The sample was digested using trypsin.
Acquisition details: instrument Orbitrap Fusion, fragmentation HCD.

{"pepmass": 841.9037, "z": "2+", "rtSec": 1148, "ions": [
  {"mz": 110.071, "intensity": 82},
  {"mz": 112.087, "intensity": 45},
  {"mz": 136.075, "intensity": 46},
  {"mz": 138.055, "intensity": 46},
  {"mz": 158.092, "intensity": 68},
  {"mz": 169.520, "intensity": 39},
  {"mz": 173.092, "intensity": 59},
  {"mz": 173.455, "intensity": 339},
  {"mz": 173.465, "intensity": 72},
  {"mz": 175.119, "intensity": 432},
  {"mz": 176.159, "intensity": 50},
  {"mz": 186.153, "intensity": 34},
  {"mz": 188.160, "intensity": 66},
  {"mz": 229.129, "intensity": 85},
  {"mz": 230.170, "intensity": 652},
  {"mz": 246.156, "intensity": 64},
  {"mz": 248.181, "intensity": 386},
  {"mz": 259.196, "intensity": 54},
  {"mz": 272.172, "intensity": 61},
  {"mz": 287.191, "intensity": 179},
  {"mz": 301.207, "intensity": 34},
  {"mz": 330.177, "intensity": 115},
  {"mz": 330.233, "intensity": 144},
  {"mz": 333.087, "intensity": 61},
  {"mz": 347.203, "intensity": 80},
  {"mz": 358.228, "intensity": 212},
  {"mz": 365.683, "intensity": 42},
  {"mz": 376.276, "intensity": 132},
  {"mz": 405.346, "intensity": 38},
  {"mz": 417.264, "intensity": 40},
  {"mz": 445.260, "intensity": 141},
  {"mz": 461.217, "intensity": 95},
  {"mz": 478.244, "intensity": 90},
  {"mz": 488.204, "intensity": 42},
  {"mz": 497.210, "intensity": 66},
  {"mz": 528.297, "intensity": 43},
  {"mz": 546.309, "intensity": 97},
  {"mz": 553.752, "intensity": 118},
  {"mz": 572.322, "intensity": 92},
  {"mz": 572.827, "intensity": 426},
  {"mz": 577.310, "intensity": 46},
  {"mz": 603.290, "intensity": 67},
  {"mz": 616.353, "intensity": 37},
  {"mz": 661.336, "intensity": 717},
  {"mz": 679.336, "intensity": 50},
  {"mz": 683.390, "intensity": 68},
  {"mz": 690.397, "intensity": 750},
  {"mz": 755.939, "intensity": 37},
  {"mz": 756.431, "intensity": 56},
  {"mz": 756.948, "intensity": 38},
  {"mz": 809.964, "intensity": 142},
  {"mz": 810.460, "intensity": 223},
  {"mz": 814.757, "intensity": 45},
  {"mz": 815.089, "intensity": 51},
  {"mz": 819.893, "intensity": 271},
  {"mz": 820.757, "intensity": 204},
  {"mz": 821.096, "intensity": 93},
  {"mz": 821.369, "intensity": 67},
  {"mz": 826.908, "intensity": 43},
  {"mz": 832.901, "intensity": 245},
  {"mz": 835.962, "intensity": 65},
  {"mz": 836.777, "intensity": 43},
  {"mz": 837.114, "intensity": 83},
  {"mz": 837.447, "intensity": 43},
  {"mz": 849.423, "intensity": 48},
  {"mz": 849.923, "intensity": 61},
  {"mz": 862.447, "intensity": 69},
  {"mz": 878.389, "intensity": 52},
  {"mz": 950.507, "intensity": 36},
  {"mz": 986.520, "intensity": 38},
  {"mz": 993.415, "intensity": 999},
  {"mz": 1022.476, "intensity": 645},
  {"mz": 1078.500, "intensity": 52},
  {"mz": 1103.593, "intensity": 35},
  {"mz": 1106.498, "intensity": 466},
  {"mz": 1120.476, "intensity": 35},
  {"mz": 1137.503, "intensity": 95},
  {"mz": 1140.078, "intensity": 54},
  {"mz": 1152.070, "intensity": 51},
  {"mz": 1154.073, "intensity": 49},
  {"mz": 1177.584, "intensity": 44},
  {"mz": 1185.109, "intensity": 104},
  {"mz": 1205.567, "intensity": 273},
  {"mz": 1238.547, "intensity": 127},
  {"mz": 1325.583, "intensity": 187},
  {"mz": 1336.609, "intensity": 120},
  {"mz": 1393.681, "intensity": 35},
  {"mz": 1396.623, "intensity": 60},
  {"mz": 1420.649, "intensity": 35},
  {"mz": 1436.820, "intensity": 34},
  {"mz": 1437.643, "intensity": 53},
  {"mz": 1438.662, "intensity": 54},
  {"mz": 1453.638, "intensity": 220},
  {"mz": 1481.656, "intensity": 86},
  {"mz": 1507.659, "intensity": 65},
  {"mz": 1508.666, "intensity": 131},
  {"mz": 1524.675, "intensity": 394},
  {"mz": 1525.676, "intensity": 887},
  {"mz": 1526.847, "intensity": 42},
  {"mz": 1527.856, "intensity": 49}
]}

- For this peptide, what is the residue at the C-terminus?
  Arginine (R).

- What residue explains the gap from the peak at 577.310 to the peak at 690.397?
  A difference of 113.087 is observed; it matches leucine or isoleucine (L/I), residue mass 113.084.

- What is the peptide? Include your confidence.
  [+229.1629]-GASTDC[+57.0215]GDLVMTAR
Estimated confidence: 0.99

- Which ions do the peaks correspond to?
  112.09 = immonium R-NH3 | 158.09 = y1-NH3+ | 173.09 = int TA | 175.12 = y1+ | 229.13 = y2-NH3+ | 230.17 = tag ion | 246.16 = y2+ | 259.20 = a1+ | 287.19 = b1+ | 330.18 = y3-NH3+ | 330.23 = a2+ | 333.09 = int DC[+57.0215]G | 347.20 = y3+ | 358.23 = b2+ | 417.26 = a3+ | 445.26 = b3+ | 461.22 = y4-NH3+ | 478.24 = y4+ | 528.30 = b4-H2O+ | 546.31 = b4+ | 577.31 = y5+ | 661.34 = b5+ | 690.40 = y6+ | 821.37 = b6+ | 832.90 = precursor-H2O++ | 862.45 = y8+ | 878.39 = b7+ | 993.42 = b8+ | 1022.48 = y9+ | 1078.50 = a9+ | 1106.50 = b9+ | 1120.48 = y10-NH3+ | 1137.50 = y10+ | 1205.57 = b10+ | 1238.55 = y11+ | 1325.58 = y12+ | 1336.61 = b11+ | 1396.62 = y13+ | 1437.64 = b12+

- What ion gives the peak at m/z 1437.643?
  That's b12+ at m/z 1437.643, in other words the first 12 residues (GASTDCGDLVMT), charge 1+.